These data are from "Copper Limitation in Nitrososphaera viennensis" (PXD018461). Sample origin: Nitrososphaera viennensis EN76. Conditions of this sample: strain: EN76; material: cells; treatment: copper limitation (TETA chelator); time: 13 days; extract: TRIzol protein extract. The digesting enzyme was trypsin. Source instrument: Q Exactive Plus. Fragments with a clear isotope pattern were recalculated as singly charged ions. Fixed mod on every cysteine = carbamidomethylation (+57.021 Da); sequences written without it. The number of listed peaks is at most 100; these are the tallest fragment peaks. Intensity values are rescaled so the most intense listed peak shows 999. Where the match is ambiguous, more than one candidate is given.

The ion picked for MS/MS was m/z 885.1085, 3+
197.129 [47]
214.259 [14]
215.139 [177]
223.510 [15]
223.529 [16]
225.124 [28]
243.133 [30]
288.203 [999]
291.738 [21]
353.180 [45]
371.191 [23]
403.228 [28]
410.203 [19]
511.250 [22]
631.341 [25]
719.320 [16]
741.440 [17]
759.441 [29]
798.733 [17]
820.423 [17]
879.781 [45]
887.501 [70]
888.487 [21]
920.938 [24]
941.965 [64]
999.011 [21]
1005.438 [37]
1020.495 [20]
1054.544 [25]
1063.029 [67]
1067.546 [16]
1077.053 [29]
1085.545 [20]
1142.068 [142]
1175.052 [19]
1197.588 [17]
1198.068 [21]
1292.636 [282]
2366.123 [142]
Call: ELQGTELDKAYIGSCTGAKLDDLR
Chance of being right: 0.99
Formula: C112H185N31O41S
Error: -1.1 ppm
Backbone bonds with an ion: 12 of 23
Species: Nitrososphaera viennensis
Precursor neutral mass: 2652.304 Da
Ions assigned: y2 288.20; y12 1292.64; a2 215.14; y21²⁺ 1142.07; b22 2366.12; y8 887.50; y19²⁺ 1063.03; y17²⁺ 941.97; b3-H2O 353.18; b2 243.13; y6 759.44; y3 403.23; b2-H2O 225.12; y5 631.34; b3 371.19; b5-H2O 511.25; b10 1085.55; b22-NH3²⁺ 1175.05; b4-H2O 410.20; y6-H2O 741.44; y15²⁺ 820.42; y22-NH3²⁺ 1197.59; b10-H2O 1067.55